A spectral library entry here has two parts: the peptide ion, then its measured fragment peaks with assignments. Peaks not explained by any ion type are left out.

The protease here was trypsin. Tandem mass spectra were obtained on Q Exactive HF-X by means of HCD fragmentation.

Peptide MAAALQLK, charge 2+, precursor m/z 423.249
84.045(8) [imm. Q-NH3] | 84.081(22) [imm. K-NH3] | 86.097(100) [imm. L/I]
101.071(7) [imm. Q] | 104.053(38) [imm. M] | 129.102(33) [y1-H2O]
130.086(12) [y1-NH3] | 147.113(21) [y1] | 175.090(26) [a2]
203.085(13) [b2] | 260.196(7) [y2] | 274.122(5) [b3]
384.224(4) [int. AALQ] | 501.338(4) [y4] | 572.373(5) [y5]
643.413(11) [y6] | 714.451(7) [y7]
Assignment confidence: 99%

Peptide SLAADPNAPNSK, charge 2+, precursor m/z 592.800
84.081(11) [imm. K-NH3] | 86.097(18) [imm. L/I] | 129.102(23) [y1-H2O]
147.113(11) [y1] | 173.128(100) [a2] | 201.123(64) [b2]
258.109(12) [int. AAD] | 272.160(31) [b3] | 284.124(9) [int. ADP]
364.190(18) [y7 2+] | 445.240(34) [y4] | 516.279(13) [y5]
727.372(61) [y7] | 842.401(11) [y8] | 913.432(11) [y9]
984.478(19) [y10]
Assignment confidence: 99%